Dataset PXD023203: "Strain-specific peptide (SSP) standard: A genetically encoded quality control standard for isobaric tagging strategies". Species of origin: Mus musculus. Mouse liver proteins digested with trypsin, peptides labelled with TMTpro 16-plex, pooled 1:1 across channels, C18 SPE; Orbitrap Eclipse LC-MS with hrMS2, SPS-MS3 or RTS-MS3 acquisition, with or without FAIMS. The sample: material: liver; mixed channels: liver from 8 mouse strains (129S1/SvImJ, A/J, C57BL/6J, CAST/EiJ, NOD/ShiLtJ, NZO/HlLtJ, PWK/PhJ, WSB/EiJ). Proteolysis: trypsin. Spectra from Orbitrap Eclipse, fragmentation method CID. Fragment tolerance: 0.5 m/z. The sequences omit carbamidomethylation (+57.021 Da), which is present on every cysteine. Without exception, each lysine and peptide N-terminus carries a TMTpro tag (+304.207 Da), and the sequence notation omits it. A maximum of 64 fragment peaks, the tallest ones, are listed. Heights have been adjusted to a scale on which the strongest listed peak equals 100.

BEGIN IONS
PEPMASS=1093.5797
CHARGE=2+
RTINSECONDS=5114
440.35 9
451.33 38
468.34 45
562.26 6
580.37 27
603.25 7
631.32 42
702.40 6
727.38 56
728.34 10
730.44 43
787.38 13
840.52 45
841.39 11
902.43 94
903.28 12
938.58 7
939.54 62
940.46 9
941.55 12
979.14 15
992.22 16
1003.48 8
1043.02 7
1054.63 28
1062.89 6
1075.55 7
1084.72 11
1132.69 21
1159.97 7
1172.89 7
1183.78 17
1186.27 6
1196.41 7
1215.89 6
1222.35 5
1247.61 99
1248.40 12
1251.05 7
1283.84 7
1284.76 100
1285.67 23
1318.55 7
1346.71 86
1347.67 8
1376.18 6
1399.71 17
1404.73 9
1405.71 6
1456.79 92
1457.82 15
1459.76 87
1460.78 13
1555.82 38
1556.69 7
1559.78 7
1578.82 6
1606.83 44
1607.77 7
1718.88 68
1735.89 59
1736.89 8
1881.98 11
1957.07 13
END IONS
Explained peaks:
| m/z | ion |
|---|---|
| 451.33 | y1 |
| 580.37 | y2 |
| 727.38 | y3 |
| 840.52 | y4 |
| 939.54 | y5 |
| 1054.63 | y6 |
| 1183.78 | y7 |
| 1284.76 | y8 |
| 1399.71 | y9 |
| 1456.79 | y10 |
| 1555.82 | y11 |
| 1718.88 | y12 |
| 468.34 | b1 |
| 631.32 | b2 |
| 730.44 | b3 |
| 787.38 | b4 |
| 902.43 | b5 |
| 1003.48 | b6 |
| 1132.69 | b7 |
| 1247.61 | b8 |
| 1346.71 | b9 |
| 1459.76 | b10 |
| 1606.83 | b11 |
| 1735.89 | b12 |
| 562.26 | y2-H2O |
| 440.35 | a1 |
| 603.25 | a2 |
| 702.40 | a3 |
| 1578.82 | a11 |
| 1084.72 | precursor-H2O^2+ |
| 728.34 | y3 isotope |
| 841.39 | y4 isotope |
| 903.28 | b5 isotope |
| 940.46 | y5 isotope |
| 1285.67 | y8 isotope |
| 1347.67 | b9 isotope |
| 1457.82 | y10 isotope |
| 1460.78 | b10 isotope |
| 1556.69 | y11 isotope |
| 1607.77 | b11 isotope |
| 1736.89 | b12 isotope |
Leading candidate: YYVGDTEDVLFEK (firm)
Error: +0.4 ppm
Taxon: Mus musculus